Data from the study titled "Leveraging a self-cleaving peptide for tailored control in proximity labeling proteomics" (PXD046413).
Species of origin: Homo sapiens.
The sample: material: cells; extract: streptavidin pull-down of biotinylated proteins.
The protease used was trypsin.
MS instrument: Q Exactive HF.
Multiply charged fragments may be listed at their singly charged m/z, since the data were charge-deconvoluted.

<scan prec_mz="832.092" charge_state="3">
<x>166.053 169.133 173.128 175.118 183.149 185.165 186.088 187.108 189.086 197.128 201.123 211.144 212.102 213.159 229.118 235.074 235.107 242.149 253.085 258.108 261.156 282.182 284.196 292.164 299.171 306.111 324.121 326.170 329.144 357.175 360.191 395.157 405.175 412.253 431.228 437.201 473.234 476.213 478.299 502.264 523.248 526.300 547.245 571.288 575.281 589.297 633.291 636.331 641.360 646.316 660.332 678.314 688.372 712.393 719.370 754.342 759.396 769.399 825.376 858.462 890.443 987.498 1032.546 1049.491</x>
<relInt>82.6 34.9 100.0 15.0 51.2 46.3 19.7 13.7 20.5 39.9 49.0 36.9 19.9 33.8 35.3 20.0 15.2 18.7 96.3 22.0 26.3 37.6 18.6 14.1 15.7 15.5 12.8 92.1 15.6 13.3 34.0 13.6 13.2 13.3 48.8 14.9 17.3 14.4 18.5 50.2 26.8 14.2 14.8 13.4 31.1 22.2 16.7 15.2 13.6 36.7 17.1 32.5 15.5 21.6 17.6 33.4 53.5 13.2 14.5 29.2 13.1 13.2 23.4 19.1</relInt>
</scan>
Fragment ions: 166.05 = y1; 185.17 = a2; 189.09 = y2-CH4SO; 213.16 = b2; 235.07 = y2-H2O; 242.15 = int. AAV; 253.09 = y2; 258.11 = int. ADA; 282.18 = int. PIA; 284.20 = b3; 306.11 = y3-H2O; 324.12 = y3; 326.17 = int. VEP; 329.14 = int. ADAA; 357.18 = int. DAAV; 360.19 = int. PVY; 395.16 = y4; 405.18 = int. AFAD; 431.23 = int. APVY; 473.23 = int. PIDF; 478.30 = int. PIAPV; 502.26 = int. PVYAA; 589.30 = int. PVYAAS; 641.36 = int. PIAPVY; 688.37 = b7; 754.34 = y7; 759.40 = b8; 825.38 = y8; 858.46 = b9; 987.50 = b10
Suggested sequence: IVAFADAAVEPIDFPIAPVYAASM[Oxidation]
Certainty: confident, 99%
Modifications: oxidation on M24 | Theoretical neutral mass: 2493.2502 Da | Protein match: Acetyl-CoA acetyltransferase, mitochondrial (ACAT1, P24752) | Location: 312-335 | Taxon: Homo sapiens | Observed mass: 2493.254 Da | Order taken from the database: I1-V2, F4-A7, P11-I16, P18-Y20